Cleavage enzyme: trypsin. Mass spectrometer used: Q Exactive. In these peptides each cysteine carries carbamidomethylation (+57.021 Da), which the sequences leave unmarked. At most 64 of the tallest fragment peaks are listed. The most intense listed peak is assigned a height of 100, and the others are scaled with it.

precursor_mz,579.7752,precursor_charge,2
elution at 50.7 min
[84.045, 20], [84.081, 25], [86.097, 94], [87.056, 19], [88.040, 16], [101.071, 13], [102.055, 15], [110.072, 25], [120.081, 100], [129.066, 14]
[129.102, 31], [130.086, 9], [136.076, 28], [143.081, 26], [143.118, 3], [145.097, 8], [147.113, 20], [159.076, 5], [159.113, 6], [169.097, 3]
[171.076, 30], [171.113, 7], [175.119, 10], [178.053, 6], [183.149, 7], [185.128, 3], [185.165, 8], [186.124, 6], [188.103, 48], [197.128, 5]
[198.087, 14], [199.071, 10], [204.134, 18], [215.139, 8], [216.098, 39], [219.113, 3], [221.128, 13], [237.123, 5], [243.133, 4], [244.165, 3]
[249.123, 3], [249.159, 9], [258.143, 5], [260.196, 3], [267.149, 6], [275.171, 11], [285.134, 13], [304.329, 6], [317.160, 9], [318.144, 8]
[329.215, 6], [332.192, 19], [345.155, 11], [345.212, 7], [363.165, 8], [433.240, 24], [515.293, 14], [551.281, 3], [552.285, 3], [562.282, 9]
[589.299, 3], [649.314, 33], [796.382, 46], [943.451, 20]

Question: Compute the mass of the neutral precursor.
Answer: 1157.536 Da, i.e. (m/z − 1.00728) × 2.

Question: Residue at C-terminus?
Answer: K = lysine.

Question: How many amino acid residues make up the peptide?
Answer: Peptide length = 11 residues.

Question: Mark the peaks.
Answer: y1+ +K = 147.113, y2+ +G = 204.134, y3+ +A = 275.171, y4+ +G = 332.192, y5+ +T = 433.240, y6+ +E = 562.282, y7+ +S = 649.314, y8+ +F = 796.382, y9+ +F = 943.451, b2+ +NT = 216.098, b3+ +F = 363.165, y1-H2O+ = 129.102, y1-NH3+ = 130.086, y2-H2O+ = 186.124, y3-NH3+ = 258.143, b2-H2O+ = 198.087, b2-NH3+ = 199.071, b3-H2O+ = 345.155, a1+ = 87.056, a2+ = 188.103, internal GA-CO = 101.071, internal GA = 129.066, internal TG = 159.076, internal TF-CO = 221.128, internal TF = 249.123, imm. E-H2O = 84.045, imm. K-NH3 = 84.081, imm. E = 102.055, imm. F = 120.081

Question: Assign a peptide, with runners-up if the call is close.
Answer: NTFFSETGAGK (prob. 99%)